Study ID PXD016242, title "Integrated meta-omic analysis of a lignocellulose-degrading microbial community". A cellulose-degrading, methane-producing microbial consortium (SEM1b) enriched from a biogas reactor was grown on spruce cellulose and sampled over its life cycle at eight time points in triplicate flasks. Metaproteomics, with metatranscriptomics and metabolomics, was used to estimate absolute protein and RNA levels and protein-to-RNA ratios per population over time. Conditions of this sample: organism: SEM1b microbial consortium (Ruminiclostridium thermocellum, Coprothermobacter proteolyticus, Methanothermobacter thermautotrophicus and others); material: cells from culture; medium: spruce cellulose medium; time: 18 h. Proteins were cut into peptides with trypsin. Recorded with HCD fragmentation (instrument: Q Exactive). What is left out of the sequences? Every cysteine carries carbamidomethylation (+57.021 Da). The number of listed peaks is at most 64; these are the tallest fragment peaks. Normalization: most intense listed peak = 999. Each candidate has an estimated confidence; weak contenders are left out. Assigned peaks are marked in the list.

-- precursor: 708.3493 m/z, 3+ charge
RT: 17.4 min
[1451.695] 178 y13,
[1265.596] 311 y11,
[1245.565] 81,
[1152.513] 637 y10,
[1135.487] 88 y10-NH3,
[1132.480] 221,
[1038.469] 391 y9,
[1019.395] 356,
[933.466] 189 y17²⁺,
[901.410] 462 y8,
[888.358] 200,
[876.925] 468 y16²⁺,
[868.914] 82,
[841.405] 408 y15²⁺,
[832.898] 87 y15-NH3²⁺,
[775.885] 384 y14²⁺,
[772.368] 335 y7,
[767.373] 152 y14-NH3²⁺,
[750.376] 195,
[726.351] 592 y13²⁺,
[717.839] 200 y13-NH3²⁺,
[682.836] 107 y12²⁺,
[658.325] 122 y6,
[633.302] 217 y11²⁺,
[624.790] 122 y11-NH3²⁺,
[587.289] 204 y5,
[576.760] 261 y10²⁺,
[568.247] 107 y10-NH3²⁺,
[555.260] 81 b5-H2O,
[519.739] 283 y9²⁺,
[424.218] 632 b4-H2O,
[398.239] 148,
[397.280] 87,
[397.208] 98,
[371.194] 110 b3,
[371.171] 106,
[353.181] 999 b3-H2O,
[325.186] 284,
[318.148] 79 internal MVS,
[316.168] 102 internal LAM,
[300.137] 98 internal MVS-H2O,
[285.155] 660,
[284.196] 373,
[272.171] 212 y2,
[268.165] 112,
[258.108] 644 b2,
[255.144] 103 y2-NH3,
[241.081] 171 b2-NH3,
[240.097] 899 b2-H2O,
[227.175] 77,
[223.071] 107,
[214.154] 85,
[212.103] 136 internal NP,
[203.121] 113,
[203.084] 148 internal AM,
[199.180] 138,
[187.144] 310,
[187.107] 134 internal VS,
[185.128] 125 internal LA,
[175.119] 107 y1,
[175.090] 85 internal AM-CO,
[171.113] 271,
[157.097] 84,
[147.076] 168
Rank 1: EQLAMVSVINHENASNNPR
Posterior probability: 99%
Other candidates: none found
Calculated mass: 2122.0225 Da
Error: +1.7 ppm
Share of listed intensity explained: 72%
Bond coverage: 15 of 18
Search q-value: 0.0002
Source protein: Acetyl-CoA acetyltransferase (MTH_793, O26884)
Position in protein: 161-179
Organism: Methanothermobacter thermautotrophicus
Observed mass: 2122.026 Da
Residues the ladder does not order: E1-Q2, S15-N17